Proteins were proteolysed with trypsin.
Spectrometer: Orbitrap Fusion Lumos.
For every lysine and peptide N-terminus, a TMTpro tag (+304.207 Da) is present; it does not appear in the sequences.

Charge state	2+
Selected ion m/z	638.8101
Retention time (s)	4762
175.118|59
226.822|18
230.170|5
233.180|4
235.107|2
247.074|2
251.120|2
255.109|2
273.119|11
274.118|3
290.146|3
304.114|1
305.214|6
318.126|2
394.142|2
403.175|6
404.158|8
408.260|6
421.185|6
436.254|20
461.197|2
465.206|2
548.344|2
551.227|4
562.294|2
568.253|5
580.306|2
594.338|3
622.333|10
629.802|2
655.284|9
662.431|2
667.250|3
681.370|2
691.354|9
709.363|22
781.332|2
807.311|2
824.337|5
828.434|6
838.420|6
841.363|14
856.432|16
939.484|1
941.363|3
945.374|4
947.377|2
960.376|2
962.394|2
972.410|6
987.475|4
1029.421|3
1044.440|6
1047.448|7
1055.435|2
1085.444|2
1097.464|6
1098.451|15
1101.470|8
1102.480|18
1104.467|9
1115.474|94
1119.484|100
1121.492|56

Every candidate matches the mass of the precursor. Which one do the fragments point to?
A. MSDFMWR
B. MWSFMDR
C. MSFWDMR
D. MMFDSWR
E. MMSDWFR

B
Totals of matched b and y ions: 5 for A, 11 for B, 6 for C, 5 for D and 5 for E.

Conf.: 99%
Marked peaks: 175.118 y1+, 273.119 y2-NH3+, 290.146 y2+, 305.214 cleaved tag, 394.142 internal-FMD, 403.175 y3-H2O+, 404.158 y3-NH3+, 408.260 a1+, 421.185 y3+, 436.254 b1+, 551.227 y4-NH3+, 568.253 y4+, 594.338 a2+, 622.333 b2+, 629.802 p-H2O++, 655.284 y5+, 681.370 a3+, 691.354 b3-H2O+, 709.363 b3+, 824.337 y6-NH3+, 828.434 a4+, 838.420 b4-H2O+, 841.363 y6+, 856.432 b4+, 987.475 b5+